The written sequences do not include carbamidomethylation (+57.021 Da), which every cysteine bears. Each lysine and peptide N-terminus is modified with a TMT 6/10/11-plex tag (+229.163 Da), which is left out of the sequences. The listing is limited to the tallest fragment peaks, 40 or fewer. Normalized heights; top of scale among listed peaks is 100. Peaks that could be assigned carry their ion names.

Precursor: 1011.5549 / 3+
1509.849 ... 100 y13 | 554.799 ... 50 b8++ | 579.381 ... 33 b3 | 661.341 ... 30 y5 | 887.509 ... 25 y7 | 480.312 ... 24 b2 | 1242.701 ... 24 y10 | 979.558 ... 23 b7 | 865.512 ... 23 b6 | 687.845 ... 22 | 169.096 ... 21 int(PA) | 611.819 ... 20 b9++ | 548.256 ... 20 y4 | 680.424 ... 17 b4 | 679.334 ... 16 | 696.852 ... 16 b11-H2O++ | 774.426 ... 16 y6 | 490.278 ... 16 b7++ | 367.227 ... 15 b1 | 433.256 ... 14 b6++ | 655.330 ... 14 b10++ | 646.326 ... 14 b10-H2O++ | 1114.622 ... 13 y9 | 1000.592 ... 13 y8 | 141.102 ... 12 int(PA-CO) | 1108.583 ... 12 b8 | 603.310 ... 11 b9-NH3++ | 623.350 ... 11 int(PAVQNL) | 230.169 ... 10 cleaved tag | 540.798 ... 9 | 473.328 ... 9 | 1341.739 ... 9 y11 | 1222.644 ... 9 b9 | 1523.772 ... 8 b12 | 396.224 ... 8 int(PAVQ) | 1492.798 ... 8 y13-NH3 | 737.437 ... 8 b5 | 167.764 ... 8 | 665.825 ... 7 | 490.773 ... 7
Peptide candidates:
1. HLVTGQNENSTLPAVQNLLILCNVR (confidence 0.99)
Molecular formula: C128[13C]4H223N38[15N]O40S | Calculated monoisotopic mass: 3031.6440 Da | Error: -0.4 ppm | Matched intensity: 89% | Source protein: Glutamine amidotransferase-like class 1 domain-containing protein 1 (PDDC1, A0A8V0ZLV0) | Residues: 210-234 | Organism: Gallus gallus

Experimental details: The analysed material came from Gallus gallus. Conditions of this sample: strain: specific-pathogen-free chicken; material: bursa of Fabricius; fraction: 5. The peptides result from digestion with trypsin. Spectra from Q Exactive Plus, fragmentation method HCD.